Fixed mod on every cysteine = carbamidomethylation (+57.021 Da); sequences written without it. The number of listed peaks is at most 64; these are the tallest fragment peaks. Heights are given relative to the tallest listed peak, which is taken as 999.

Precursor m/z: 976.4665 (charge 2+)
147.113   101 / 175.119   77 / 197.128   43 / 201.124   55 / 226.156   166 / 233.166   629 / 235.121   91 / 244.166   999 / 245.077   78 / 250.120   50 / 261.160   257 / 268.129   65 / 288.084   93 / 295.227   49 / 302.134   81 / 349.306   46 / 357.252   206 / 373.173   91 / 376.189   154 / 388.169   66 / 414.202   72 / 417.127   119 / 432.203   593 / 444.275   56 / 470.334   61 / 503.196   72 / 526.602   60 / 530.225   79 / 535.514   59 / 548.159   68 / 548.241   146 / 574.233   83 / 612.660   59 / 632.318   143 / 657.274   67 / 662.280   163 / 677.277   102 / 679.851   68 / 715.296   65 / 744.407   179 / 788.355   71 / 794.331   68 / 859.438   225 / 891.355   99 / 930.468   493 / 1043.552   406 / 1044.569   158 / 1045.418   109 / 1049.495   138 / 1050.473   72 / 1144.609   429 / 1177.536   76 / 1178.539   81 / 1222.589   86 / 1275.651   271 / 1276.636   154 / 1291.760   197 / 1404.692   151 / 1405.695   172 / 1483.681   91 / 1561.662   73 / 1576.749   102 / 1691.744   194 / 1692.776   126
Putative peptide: FLDGDEMTLADCNLLPK (confidence 99%)
Monoisotopic mass: 1950.9067 Da; Explained intensity: 62%; From protein: Chloride intracellular channel protein 4 (Clic4, Q9QYB1); Species: Mus musculus; Neutral mass: 1950.918 Da
Fragment annotation:
147.113   101 y1 / 175.119   77 none / 197.128   43 none / 201.124   55 none / 226.156   166 y2-H2O / 233.166   629 a2 / 235.121   91 none / 244.166   999 y2 / 245.077   78 DE internal / 250.120   50 none / 261.160   257 b2 / 268.129   65 none / 288.084   93 DGD internal / 295.227   49 none / 302.134   81 none / 349.306   46 none / 357.252   206 y3 / 373.173   91 none / 376.189   154 b3 / 388.169   66 CNL internal / 414.202   72 none / 417.127   119 DGDE internal / 432.203   593 none / 444.275   56 none / 470.334   61 y4 / 503.196   72 DCNL internal / 526.602   60 none / 530.225   79 b5-H2O / 535.514   59 none / 548.159   68 none / 548.241   146 b5 / 574.233   83 none / 612.660   59 none / 632.318   143 none / 657.274   67 none / 662.280   163 none / 677.277   102 b6 / 679.851   68 none / 715.296   65 none / 744.407   179 y6 / 788.355   71 none / 794.331   68 none / 859.438   225 y7 / 891.355   99 b8-H2O / 930.468   493 y8 / 1043.552   406 y9 / 1044.569   158 none / 1045.418   109 none / 1049.495   138 none / 1050.473   72 none / 1144.609   429 y10 / 1177.536   76 none / 1178.539   81 none / 1222.589   86 none / 1275.651   271 y11 / 1276.636   154 none / 1291.760   197 none / 1404.692   151 y12 / 1405.695   172 y12 isotope / 1483.681   91 none / 1561.662   73 none / 1576.749   102 y14 / 1691.744   194 y15 / 1692.776   126 none

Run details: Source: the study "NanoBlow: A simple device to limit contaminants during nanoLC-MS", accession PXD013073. Organism: Mus musculus. The study tests a simple gas-curtain device (NanoBlow) that keeps contaminant ions out of the mass spectrometer inlet during nanoLC-MS. A mouse brain tryptic digest was injected repeatedly at two peptide loads to follow contaminant build-up and peptide identifications over many injections. Sample conditions: material: brain tryptic digest; dose: 100 ng peptide injected. Enzyme used for proteolysis: trypsin. Mass spectrometer Q Exactive, fragmentation HCD.